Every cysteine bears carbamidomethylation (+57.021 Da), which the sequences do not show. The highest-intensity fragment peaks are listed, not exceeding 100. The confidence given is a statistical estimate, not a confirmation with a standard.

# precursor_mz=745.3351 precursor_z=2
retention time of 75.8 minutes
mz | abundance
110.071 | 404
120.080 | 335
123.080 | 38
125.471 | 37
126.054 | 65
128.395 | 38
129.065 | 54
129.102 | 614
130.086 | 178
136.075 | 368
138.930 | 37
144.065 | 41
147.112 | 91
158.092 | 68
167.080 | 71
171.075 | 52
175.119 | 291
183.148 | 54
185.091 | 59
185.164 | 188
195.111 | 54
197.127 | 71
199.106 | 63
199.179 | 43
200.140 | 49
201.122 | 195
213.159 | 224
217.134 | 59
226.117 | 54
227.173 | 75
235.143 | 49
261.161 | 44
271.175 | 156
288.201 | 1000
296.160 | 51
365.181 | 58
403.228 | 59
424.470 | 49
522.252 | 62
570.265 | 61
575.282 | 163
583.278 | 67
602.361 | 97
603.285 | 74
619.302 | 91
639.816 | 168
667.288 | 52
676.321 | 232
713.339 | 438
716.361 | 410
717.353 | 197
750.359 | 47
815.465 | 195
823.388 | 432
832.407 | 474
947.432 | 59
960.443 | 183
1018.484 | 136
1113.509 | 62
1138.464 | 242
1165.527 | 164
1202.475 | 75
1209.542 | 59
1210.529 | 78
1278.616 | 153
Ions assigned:
m/z 110.071: immonium H
m/z 120.080: immonium F
m/z 158.092: y1-NH3
m/z 175.119: y1
m/z 197.127: a2
m/z 271.175: y2-NH3
m/z 288.201: y2
m/z 296.160: b3
m/z 365.181: b4-H2O
m/z 403.228: y3
m/z 575.282: y5
m/z 603.285: b6-CH4SO
m/z 667.288: b6
m/z 676.321: y6
m/z 713.339: prec-CH4SO++
m/z 750.359: b7-CH4SO
m/z 823.388: y7
m/z 960.443: y8
m/z 1202.475: b11
Shortlist:
1. (-17.03)-QLASM(+15.99)HFTGDDIR: strong, 90%
PTMs: cyclisation to pyroglutamate on the N-terminus and oxidation on M5
Elemental formula: C63H96N18O22S
Calculated mass: 1488.6667 Da
Matched intensity: 42%
Bonds covered: 8 of 12
Residues whose order the peaks leave open: Q1-A3, S4-M5, G9-D10

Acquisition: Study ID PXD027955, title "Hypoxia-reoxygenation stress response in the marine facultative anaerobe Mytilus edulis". Species: Mytilus edulis. Experimental condition: material: digestive gland mitochondria; extract: phosphoprotein enrichment; treatment: normoxic control. The protease used was trypsin. Instrument for these spectra: Q Exactive.